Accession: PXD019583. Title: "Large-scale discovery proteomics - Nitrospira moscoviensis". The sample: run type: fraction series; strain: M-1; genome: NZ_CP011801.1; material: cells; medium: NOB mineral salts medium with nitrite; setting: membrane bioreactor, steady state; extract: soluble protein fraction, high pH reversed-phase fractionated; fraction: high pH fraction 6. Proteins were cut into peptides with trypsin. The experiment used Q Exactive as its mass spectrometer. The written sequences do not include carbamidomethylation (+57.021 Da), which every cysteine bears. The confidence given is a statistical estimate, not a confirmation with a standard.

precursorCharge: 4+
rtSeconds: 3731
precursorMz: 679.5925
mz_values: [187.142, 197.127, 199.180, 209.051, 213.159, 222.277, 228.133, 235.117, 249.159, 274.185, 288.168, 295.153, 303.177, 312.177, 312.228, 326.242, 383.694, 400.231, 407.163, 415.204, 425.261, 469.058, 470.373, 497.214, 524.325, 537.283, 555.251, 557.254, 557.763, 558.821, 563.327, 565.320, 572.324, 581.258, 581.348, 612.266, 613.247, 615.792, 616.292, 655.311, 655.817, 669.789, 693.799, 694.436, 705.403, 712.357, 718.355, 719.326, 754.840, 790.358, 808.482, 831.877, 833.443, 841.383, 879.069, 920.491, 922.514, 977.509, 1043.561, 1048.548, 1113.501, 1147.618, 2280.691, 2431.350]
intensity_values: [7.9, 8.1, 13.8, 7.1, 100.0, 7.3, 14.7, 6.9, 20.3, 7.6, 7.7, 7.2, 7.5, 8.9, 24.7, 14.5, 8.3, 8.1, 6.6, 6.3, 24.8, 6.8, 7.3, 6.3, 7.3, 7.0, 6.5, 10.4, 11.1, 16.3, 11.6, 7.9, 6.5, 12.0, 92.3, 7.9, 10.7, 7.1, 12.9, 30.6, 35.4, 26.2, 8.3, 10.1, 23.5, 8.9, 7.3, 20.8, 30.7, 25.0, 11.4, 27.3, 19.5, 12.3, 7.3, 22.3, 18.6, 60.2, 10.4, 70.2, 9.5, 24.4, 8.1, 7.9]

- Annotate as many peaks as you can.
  [(312.177, "y2"), (425.261, "y3"), (524.325, "y4"), (581.348, "y5"), (694.436, "y6"), (808.482, "y7"), (922.514, "y8"), (612.266, "b11²⁺"), (669.789, "b12²⁺"), (719.326, "b13²⁺"), (754.840, "b14²⁺"), (790.358, "b15²⁺"), (712.357, "b20³⁺"), (295.153, "y2-NH3"), (831.877, "b16-H2O²⁺"), (249.159, "a2")]

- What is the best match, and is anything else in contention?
  IYQDAHGETHADVAATLNNLGVLHR (prob. 99%)